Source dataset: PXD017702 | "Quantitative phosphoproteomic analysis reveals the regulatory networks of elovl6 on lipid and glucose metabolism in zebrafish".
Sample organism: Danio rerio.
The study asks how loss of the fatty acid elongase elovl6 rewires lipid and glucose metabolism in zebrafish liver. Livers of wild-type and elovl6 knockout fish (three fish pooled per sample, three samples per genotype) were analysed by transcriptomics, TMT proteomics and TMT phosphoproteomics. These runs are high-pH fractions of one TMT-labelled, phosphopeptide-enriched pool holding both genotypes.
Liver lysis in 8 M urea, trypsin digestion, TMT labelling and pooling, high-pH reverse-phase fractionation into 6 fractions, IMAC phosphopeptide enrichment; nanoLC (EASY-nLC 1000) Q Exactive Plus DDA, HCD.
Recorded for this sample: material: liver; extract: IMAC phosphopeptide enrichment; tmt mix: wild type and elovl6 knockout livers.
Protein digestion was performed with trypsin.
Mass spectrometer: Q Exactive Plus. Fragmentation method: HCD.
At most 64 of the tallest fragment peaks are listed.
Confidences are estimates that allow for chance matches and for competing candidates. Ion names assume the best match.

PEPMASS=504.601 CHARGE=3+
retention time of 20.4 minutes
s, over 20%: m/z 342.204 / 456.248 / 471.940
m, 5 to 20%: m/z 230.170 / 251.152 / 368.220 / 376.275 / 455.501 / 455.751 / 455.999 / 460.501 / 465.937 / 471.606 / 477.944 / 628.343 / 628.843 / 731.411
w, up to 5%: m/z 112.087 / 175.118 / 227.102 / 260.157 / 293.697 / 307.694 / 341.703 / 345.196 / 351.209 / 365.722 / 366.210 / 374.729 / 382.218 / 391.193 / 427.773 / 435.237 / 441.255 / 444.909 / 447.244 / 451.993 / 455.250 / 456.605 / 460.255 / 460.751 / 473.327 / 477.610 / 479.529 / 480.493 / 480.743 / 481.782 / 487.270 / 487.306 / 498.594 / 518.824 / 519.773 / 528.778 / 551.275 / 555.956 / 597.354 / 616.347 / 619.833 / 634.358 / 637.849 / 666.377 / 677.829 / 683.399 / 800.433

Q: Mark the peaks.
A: 376.275 [y1 +K[TMT6plex]]; 634.358 [y3 +EE]; 731.411 [y4 +P]; 366.210 [y4²⁺]; 345.196 [b1 +[TMT6plex]-D]; 251.152 [b2²⁺ +R]; 307.694 [b3²⁺ +I]; 391.193 [b4²⁺ +S[Phospho]]; 487.306 [y2-H2O]; 616.347 [y3-H2O]; 800.433 [y5-H3PO4]; 597.354 [b3-NH3]; 683.399 [b4-H3PO4]; 342.204 [b4-H3PO4²⁺]; 455.250 [b6-H3PO4²⁺]; 519.773 [b7-H3PO4²⁺]; 471.940 [precursor-H3PO4³⁺]; 498.594 [precursor-H2O³⁺]; 227.102 [int. PE]; 112.087 [immonium R-NH3]; 230.170 [intact tag]

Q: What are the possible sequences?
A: {"[TMT6plex]-DRIS[Phospho]PEEK[TMT6plex]": 0.99}

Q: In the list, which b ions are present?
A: b1, b2, b3 and b4.